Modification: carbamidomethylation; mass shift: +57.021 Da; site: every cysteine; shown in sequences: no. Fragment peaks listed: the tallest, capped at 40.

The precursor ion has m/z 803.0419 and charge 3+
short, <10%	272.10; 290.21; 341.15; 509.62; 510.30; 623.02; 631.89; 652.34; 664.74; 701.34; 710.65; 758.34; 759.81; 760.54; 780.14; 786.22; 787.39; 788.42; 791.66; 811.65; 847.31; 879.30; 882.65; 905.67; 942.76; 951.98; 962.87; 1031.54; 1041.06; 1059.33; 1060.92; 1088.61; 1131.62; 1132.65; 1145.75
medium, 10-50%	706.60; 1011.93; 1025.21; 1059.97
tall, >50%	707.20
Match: ECPPCAAPDLLGGPSVFIFPPK + a calcium ion in place of two protons (+37.947 Da) (site open) - toss-up, 40%
Measured neutral mass: 2406.104 Da
Ions assigned: y(3) (341.15); a(7) (758.34); b(7) (786.22); y(17)^2 (882.65); b(19)-H2O^2 (1025.21); y(9) (1031.54); y(20)^2 (1059.97); y(10) (1088.61)

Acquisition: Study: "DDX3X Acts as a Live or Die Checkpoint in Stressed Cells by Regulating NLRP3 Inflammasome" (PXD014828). This one is from Mus musculus. The sample: material: bone marrow-derived macrophages; extract: antibody immunoprecipitate, in-gel trypsin/LysC digest. The peptides result from digestion with trypsin. Spectra were acquired on Q Exactive. Fragment masses are of low resolution, good to about 0.5 m/z.